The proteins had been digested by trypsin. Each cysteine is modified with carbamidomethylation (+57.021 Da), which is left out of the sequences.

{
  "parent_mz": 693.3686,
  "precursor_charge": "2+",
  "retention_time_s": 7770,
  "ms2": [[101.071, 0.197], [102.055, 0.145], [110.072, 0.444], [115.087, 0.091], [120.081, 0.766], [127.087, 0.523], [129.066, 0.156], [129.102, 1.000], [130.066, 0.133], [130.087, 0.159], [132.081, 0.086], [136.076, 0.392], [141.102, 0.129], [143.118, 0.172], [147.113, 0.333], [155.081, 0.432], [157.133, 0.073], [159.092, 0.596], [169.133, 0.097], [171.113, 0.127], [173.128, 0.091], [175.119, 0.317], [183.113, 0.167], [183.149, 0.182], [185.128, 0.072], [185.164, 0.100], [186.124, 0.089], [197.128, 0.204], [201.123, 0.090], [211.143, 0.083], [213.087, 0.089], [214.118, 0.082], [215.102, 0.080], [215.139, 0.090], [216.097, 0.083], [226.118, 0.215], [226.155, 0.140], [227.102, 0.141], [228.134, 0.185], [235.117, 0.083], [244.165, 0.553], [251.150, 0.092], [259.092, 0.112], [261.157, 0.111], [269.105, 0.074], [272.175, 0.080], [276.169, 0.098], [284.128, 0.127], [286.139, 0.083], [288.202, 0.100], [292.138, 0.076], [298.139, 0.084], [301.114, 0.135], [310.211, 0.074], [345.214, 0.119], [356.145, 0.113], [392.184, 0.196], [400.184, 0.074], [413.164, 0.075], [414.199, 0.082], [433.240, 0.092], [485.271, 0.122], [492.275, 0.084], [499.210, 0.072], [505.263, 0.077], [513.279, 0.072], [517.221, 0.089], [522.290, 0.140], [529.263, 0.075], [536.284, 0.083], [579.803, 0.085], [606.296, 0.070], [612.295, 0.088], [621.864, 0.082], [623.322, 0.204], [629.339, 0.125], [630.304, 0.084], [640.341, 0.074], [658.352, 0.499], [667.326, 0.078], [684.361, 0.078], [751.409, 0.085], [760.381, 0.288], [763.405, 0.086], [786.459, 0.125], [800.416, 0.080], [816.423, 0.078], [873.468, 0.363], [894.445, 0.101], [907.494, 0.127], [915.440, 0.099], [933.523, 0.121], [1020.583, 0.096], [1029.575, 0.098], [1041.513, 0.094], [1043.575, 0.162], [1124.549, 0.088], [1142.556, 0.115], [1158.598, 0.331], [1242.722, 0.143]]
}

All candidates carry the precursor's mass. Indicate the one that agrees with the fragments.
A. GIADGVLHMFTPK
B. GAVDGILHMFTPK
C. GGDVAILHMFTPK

B, i.e. GAVDGILHMFTPK. In terms of matched b and y ions, the counts are 14 for A, 19 for B and 12 for C.

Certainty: almost certain, 99%
Ion assignments: 129.102 (y1-H2O) | 120.081 (immonium F) | 244.165 (y2) | 110.072 (immonium H) | 873.468 (y7) | 147.113 (y1) | 1158.598 (y10) | 760.381 (y6) | 623.322 (y5) | 101.071 (a2) | 228.134 (b3) | 1043.575 (y9) | 130.087 (y1-NH3) | 129.066 (b2) | 522.290 (y9++) | 226.155 (y2-H2O) | 629.339 (y11++) | 485.271 (y8-NH3++) | 345.214 (y3) | 1142.556 (b11) | 894.445 (b9) | 1041.513 (b10) | 517.221 (internal HMFT) | 1124.549 (b11-H2O) | 763.405 (b8) | 579.803 (y10++) | 492.275 (y4) | 286.139 (internal AVD) | 684.361 (p-H2O++) | 529.263 (internal LHMF) | 400.184 (b5) | 513.279 (y9-H2O++) | 606.296 (y5-NH3)